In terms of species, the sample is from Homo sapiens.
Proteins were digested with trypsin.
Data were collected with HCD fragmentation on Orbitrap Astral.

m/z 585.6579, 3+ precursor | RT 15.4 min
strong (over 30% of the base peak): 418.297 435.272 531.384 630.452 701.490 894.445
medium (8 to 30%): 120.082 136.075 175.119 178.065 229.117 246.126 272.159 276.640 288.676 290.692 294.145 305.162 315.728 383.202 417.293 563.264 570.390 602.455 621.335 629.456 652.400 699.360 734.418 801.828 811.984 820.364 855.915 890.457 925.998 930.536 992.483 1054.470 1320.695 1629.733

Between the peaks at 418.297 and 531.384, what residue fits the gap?
The peaks are 113.087 apart, matching leucine or isoleucine (L/I) with residue mass 113.084.

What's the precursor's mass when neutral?
By the relation M = (m/z − 1.00728) × 3, M is 1753.952 Da.

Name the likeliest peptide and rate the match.
[TMTpro]-LLVAC[Carbamidomethyl]C[Carbamidomethyl]LADIFR (almost certain, 99%)

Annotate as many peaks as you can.
F immonium	120.082
y1	175.119
int. DI	229.117
y2-NH3	305.162
b1	418.297
y3	435.272
b2	531.384
y9++	563.264
a3	602.455
y5	621.335
b3	630.452
b4	701.490
y6	734.418
y7	894.445
y8	1054.470
b9	1320.695